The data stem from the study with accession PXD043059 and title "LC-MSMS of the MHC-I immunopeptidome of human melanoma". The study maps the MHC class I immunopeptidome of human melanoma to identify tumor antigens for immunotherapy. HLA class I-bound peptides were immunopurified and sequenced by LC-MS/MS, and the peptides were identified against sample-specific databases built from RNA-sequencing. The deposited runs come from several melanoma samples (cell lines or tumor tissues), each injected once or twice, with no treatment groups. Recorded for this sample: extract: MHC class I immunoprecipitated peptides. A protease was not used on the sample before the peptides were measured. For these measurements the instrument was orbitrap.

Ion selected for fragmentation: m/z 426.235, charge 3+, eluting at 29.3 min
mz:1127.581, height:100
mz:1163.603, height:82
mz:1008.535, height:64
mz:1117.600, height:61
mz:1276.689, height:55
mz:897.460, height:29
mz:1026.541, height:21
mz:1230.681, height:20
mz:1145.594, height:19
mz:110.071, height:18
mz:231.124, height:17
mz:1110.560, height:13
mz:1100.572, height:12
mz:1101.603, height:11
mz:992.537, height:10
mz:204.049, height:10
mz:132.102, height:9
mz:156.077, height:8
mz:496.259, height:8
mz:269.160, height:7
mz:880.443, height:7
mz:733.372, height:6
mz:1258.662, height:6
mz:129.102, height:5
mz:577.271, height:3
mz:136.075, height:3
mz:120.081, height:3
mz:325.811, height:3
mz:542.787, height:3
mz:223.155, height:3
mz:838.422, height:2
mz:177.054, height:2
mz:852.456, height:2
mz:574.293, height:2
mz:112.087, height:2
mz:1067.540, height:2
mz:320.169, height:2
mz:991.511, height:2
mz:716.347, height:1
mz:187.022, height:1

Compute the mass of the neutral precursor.
1275.683 Da, calculated as (m/z − 1.00728) × 3.

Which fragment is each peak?
y1 132.10 | y2 269.16 | b2 320.17 | b4 577.27 | b5 733.37 | b6 880.44 | b7 1008.54 | b8 1145.59 | b5-17 716.35 | b7-17 991.51 | b7-17(2+) 496.26 | b8-18 1127.58 | a8 1117.60 | prec 1276.69 | Imm-H 110.07 | Imm-R-17 112.09 | Imm-F 120.08 | Imm-Y 136.08

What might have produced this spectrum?
RYQERFKHI
Certainty: confident
Other candidates: none in contention

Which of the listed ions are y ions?
y1 and y2.